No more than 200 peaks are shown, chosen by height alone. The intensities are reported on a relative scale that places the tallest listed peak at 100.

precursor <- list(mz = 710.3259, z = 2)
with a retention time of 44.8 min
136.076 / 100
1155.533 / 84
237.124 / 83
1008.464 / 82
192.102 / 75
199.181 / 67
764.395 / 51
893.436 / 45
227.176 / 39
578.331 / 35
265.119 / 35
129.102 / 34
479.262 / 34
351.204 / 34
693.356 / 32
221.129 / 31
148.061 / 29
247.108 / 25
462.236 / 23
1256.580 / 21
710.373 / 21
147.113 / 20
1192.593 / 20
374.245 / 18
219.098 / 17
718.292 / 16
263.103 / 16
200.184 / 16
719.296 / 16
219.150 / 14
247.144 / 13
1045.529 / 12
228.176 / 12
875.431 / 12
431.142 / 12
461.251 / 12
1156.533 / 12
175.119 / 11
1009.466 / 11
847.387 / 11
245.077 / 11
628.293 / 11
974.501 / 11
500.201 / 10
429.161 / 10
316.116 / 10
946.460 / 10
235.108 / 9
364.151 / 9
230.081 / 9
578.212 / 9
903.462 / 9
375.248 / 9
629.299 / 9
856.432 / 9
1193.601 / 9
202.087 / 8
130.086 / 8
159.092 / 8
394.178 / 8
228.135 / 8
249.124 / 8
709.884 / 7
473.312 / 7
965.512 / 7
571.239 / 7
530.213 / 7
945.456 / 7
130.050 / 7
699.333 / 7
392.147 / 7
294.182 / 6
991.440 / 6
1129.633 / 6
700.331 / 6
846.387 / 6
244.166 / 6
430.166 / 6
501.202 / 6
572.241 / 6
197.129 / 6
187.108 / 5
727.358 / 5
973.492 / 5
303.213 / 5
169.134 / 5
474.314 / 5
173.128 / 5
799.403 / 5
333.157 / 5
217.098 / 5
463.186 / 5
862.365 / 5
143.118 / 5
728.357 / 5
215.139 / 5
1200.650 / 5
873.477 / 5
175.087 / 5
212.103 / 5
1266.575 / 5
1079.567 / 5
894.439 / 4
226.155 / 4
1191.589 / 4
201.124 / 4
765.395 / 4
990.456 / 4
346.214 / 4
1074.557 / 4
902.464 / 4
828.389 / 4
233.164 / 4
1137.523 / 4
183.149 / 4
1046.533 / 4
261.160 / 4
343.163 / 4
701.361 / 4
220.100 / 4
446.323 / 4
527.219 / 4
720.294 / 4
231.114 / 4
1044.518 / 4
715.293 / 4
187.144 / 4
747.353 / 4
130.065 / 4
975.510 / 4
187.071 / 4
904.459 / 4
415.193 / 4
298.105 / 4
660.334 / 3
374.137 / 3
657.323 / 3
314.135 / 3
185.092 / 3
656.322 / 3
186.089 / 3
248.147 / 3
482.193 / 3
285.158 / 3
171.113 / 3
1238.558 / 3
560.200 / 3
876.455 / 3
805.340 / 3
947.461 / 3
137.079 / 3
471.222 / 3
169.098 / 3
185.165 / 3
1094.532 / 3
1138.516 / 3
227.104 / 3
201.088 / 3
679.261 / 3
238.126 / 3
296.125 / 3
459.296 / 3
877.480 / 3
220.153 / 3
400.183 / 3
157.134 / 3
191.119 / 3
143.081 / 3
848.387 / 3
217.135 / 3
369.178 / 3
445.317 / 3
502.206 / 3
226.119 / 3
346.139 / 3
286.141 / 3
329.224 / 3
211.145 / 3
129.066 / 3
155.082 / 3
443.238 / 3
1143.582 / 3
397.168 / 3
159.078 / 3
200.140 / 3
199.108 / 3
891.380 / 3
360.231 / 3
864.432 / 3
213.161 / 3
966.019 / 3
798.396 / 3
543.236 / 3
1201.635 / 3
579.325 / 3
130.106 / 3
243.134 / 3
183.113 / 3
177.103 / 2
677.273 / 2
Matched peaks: 147.113 y1+, 294.182 y2+, 351.204 y3+, 479.262 y4+, 578.331 y5+, 693.356 y6+, 764.395 y7+, 893.436 y8+, 1008.464 y9+, 1155.533 y10+, 1256.580 y11+, 265.119 b2+, 527.219 b4+, 129.102 y1-H2O+, 130.086 y1-NH3+, 461.251 y4-H2O+, 462.236 y4-NH3+, 875.431 y8-H2O+, 990.456 y9-H2O+, 991.440 y9-NH3+, 1137.523 y10-H2O+, 247.108 b2-H2O+, 394.178 b3-H2O+, 237.124 a2+, 159.078 int(AD-CO), 186.089 int(QG), 187.071 int(AD), 200.140 int(VQ-CO), 201.088 int(EA), 221.129 int(TF-CO), 228.135 int(VQ), 231.114 int(TF-H2O), 235.108 int(FD-CO), 245.077 int(DE), 249.124 int(TF), 263.103 int(FD), 285.158 int(VQG), 286.141 int(ADV), 298.105 int(DEA-H2O), 316.116 int(DEA), 333.157 int(QGF), 343.163 int(DVQ), 346.139 int(TFD-H2O), 364.151 int(TFD), 374.137 int(FDE-H2O), 392.147 int(FDE), 400.183 int(DVQG), 431.142 int(DEAD), 463.186 int(FDEA), 136.076 Y immonium, 137.079 Y immonium isotope, 238.126 a2+ isotope, 765.395 y7+ isotope, 894.439 y8+ isotope, 1009.466 y9+ isotope, 1138.516 y10-H2O+ isotope, 1156.533 y10+ isotope
Call: YTFDEADVQGFK (99%)
Modifications: none; Formula: C65H90N14O22; Calculated monoisotopic mass: 1418.6354 Da; Precursor error: +1.3 ppm; Explained intensity: 51%; Precursor neutral mass: 1418.637 Da

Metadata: The peptides come from proteins digested with trypsin. These spectra were measured on Orbitrap Fusion Lumos.